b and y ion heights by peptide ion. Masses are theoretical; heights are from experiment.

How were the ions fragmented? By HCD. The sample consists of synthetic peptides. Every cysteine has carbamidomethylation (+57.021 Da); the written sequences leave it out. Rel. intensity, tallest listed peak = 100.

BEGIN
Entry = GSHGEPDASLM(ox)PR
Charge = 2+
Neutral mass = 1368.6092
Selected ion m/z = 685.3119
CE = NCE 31
902.440;100 "y8"
468.184;84 "b5"
1088.504;49 "y10"
613.285;45 "y11^2"
282.120;43 "b3"
339.141;26 "b4"
690.360;19 "y6"
1031.483;17 "y9"
272.172;13 "y2"
656.801;12 "y12^2"
175.119;10 "y1"
END

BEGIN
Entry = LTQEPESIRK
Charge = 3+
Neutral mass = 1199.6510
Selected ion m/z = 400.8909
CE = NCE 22
544.291;100 "y9^2"
493.767;57 "y8^2"
729.425;23 "y6"
215.139;22 "b2"
365.216;19 "y6^2"
503.330;8 "y4"
429.738;7 "y7^2"
858.468;6 "y7"
252.169;5 "y4^2"
472.240;3 "b4"
416.298;2 "y3"
632.373;2 "y5"
303.214;1 "y2"
527.780;1 "b9^2"
147.113;1 "y1"
343.198;1 "b3"
569.293;1 "b5"
698.336;1 "b6"
785.368;1 "b7"
208.653;1 "y3^2"
END

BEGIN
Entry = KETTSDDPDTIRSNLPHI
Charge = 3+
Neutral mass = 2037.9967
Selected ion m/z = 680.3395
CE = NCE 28
631.846;100 "y11^2"
837.402;52 "b15^2"
366.214;46 "y3"
891.437;40 "y16^2"
777.326;35 "b7"
525.806;24 "y9^2"
955.958;23 "y17^2"
780.860;23 "b14^2"
269.161;17 "y2"
840.913;15 "y15^2"
689.360;14 "y12^2"
790.389;13 "y14^2"
258.145;10 "b2"
885.929;9 "b16^2"
662.299;6 "b6"
989.406;5 "b9"
746.873;5 "y13^2"
359.193;5 "b3"
954.458;4 "b17^2"
1262.685;4 "y11"
836.474;2 "y7"
547.272;2 "b5"
132.102;2 "y1"
1050.605;1 "y9"
583.320;1 "y10^2"
545.730;1 "b10^2"
495.207;1 "b9^2"
END

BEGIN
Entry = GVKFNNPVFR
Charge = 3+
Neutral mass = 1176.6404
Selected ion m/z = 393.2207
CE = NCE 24
518.309;100 "y4"
259.658;60 "y4^2"
322.187;51 "y2"
421.256;35 "y3"
660.346;23 "b6"
546.303;19 "b5"
511.283;15 "y8^2"
157.097;7 "b2"
175.119;6 "y1"
432.261;4 "b4"
330.677;3 "b6^2"
285.192;3 "b3"
893.463;2 "y7"
746.394;2 "y6"
632.352;2 "y5"
379.203;1 "b7^2"
316.679;1 "y5^2"
END

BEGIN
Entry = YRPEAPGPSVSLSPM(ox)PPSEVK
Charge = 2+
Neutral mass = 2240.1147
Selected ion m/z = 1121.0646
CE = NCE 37
656.361;100 "y6"
1341.680;24 "b13"
546.267;18 "b4"
617.304;17 "b5"
559.309;14 "y5"
320.172;13 "b2"
1585.768;10 "b15"
246.181;9 "y2"
1054.532;8 "b10"
147.113;8 "y1"
1254.648;8 "b12"
671.344;6 "b13^2"
771.378;5 "b7"
571.285;4 "b11^2"
462.256;4 "y4"
900.450;4 "y8"
1438.733;4 "b14"
955.463;3 "b9"
1141.564;3 "b11"
375.224;3 "y3"
417.224;3 "b3"
END

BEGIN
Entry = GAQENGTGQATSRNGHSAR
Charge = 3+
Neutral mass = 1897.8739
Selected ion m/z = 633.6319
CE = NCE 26
821.886;100 "y16^2"
757.364;98 "y15^2"
700.343;65 "y14^2"
621.308;32 "y12^2"
671.832;18 "y13^2"
257.124;18 "b3"
885.915;15 "y17^2"
386.167;13 "b4"
129.066;11 "b2"
500.210;7 "b5"
528.768;6 "y10^2"
493.250;5 "y9^2"
592.798;4 "y11^2"
442.726;3 "y8^2"
557.231;2 "b6"
827.370;2 "b17^2"
333.188;1 "y3"
658.279;1 "b7"
783.854;1 "b16^2"
END

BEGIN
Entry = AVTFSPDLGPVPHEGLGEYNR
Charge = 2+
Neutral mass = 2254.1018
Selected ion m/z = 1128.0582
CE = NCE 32
1171.549;100 "y10"
875.431;33 "y16^2"
1424.692;33 "y13"
808.395;31 "y7"
1749.855;28 "y16"
1367.670;26 "y12"
586.278;20 "y10^2"
272.160;19 "b3"
937.437;17 "y8"
769.392;17 "y14^2"
1537.776;15 "y14"
171.113;14 "b2"
638.289;13 "y5"
452.225;11 "y3"
918.947;11 "y17^2"
809.417;10 "b16^2"
175.119;10 "y1"
1043.005;9 "y19^2"
506.261;9 "b5"
1074.496;9 "y9"
1836.887;7 "y17"
1084.567;6 "b11"
718.341;6 "b7"
712.849;6 "y13^2"
684.339;5 "y12^2"
751.373;4 "y6"
992.482;4 "y18^2"
831.425;4 "b8"
1652.803;4 "y15"
888.446;3 "b9"
1447.722;3 "b14"
289.162;3 "y2"
1270.617;3 "y11"
1318.679;2 "b13"
581.268;2 "y4"
419.229;2 "b4"
985.499;2 "b10"
END